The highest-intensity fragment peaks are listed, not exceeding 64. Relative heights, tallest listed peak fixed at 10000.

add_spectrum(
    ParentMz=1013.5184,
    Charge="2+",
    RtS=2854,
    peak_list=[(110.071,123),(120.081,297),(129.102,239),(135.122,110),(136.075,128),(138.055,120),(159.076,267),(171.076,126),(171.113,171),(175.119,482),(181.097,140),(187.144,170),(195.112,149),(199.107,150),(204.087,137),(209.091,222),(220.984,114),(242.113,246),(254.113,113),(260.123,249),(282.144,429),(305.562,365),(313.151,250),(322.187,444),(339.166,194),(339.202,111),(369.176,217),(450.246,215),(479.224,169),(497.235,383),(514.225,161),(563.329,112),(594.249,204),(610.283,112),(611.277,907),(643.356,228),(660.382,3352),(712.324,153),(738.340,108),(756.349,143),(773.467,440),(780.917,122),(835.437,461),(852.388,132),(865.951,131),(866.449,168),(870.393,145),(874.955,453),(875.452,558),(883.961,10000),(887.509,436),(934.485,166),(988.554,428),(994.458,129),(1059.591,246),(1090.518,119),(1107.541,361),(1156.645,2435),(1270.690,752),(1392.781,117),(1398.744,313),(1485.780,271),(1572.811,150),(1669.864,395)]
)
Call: SATPPSSQNPATNIPLQFR (0.99)
Modifications: none
Calculated mass: 2025.0280 Da
Precursor mass error: -2.8 ppm
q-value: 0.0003
Measured neutral mass: 2025.022 Da
Specificity: one end was not made by the enzyme
Fragment matches: 175.119 = y1+ | 322.187 = y2+ | 450.246 = y3+ | 563.329 = y4+ | 660.382 = y5+ | 773.467 = y6+ | 887.509 = y7+ | 988.554 = y8+ | 1059.591 = y9+ | 1156.645 = y10+ | 1270.690 = y11+ | 1398.744 = y12+ | 1485.780 = y13+ | 1572.811 = y14+ | 1669.864 = y15+ | 835.437 = y15++ | 883.961 = y16++ | 934.485 = y17++ | 159.076 = b2+ | 260.123 = b3+ | 756.349 = b8+ | 870.393 = b9+ | 643.356 = y5-NH3+ | 874.955 = y16-H2O++ | 875.452 = y16-NH3++ | 242.113 = b3-H2O+ | 339.166 = b4-H2O+ | 610.283 = b7-H2O+ | 738.340 = b8-H2O+ | 852.388 = b9-H2O+ | 171.113 = internal-TP-CO | 181.097 = internal-TP-H2O | 195.112 = internal-PP | 199.107 = internal-TP | 282.144 = internal-PPS | 339.202 = internal-PLQ | 369.176 = internal-PPSS | 497.235 = internal-PPSSQ | 514.225 = internal-PSSQN | 611.277 = internal-PPSSQN | 120.081 = immonium F

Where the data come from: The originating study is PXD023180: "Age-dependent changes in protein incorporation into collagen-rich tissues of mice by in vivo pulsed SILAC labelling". This one is from Mus musculus. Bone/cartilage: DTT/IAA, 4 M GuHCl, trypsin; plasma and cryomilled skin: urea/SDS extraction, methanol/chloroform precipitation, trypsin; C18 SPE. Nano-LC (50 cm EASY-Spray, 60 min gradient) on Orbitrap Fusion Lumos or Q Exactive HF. Conditions of this sample: treatment: pulsed SILAC heavy lysine diet. Digestion of the proteins employed trypsin. Fragmentation used: HCD.